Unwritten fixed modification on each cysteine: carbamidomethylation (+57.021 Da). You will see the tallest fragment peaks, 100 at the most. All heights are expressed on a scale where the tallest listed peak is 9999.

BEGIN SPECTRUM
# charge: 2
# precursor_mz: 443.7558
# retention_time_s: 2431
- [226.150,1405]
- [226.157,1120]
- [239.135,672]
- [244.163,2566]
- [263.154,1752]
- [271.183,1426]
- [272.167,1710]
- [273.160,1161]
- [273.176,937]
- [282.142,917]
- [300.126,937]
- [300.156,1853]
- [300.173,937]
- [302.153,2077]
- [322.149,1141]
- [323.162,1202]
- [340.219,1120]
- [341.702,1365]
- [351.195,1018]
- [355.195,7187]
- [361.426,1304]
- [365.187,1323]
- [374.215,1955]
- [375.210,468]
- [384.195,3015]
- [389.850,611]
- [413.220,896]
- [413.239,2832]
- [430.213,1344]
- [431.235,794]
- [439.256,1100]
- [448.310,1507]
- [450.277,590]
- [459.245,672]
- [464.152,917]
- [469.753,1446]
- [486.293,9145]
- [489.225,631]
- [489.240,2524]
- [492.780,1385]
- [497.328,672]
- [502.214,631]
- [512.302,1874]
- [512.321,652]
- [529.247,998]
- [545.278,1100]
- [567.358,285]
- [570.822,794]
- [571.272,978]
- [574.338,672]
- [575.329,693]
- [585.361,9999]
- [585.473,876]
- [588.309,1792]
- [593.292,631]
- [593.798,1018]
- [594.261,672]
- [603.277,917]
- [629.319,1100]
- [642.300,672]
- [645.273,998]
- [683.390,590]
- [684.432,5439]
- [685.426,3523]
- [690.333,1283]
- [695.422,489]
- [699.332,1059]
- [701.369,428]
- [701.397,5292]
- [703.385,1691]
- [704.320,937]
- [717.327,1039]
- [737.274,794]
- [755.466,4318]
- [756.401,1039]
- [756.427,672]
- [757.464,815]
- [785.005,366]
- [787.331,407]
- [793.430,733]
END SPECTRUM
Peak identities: {"226.157": "y2-H2O", "244.163": "y2", "302.153": "b3", "355.195": "y3-H2O", "439.256": "int VLEP", "486.293": "y4", "585.361": "y5", "684.432": "y6", "755.466": "y7"}
Putative peptide: MAVVLEPK
ID confidence: very high
Molecular formula: C40H71N9O11S; Bond coverage: 5 of 7; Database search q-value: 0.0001; Neutral mass: 885.497 Da

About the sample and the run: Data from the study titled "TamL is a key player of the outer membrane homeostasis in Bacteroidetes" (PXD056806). Species: Flavobacterium johnsoniae. Conditions of this sample: medium: CYE medium. The protease here was trypsin. These spectra were measured on timsTOF Pro.